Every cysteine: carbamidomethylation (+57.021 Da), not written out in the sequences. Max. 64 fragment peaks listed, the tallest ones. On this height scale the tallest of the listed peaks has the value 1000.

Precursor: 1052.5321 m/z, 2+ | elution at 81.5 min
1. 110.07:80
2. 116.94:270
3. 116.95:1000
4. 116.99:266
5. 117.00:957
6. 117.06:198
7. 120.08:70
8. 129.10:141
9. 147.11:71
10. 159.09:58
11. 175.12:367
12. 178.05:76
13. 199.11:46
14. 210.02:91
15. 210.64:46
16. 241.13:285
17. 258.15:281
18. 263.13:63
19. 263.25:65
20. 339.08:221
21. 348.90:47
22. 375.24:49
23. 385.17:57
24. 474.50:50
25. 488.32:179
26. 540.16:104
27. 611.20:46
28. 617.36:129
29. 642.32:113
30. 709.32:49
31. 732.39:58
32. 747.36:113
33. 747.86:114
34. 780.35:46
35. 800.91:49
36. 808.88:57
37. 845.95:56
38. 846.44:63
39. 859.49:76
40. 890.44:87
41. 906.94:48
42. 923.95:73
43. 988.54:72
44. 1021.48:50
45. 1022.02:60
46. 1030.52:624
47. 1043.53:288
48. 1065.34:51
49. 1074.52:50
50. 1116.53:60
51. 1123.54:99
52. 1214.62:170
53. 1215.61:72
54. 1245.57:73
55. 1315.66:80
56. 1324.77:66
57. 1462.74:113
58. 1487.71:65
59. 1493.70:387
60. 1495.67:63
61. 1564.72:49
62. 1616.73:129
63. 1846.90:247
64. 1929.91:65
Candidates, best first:
- TRPSAEFTPEEIEELTVR 0.99
Error: +0.6 ppm
Intensity explained: 34%
Backbone bonds with an ion: 10 of 17
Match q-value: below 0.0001
Neutral mass: 2103.050 Da
Residues the ladder does not order: T1-R2, P3-E6, P9-E10, I12-E13, T16-V17
Peak annotations: 175.12: y1; 375.24: y3; 488.32: y4; 617.36: y5; 859.49: y7; 988.54: y8; 1214.62: y10; 1315.66: y11; 1462.74: y12; 1846.90: y16; 923.95: y16++; 258.15: b2; 642.32: b6; 890.44: b8; 1116.53: b10; 1245.57: b11; 1487.71: b13; 1616.73: b14; 808.88: b14++; 241.13: b2-NH3; 906.94: b16-H2O++; 1043.53: prec-H2O++; 385.17: internal PSAE; 120.08: immonium F

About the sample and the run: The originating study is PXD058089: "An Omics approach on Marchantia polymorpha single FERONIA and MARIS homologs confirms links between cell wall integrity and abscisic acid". Organism(s): Marchantia polymorpha. Protein digestion was performed with trypsin. Note that the data were acquired on Q Exactive Plus with HCD fragmentation.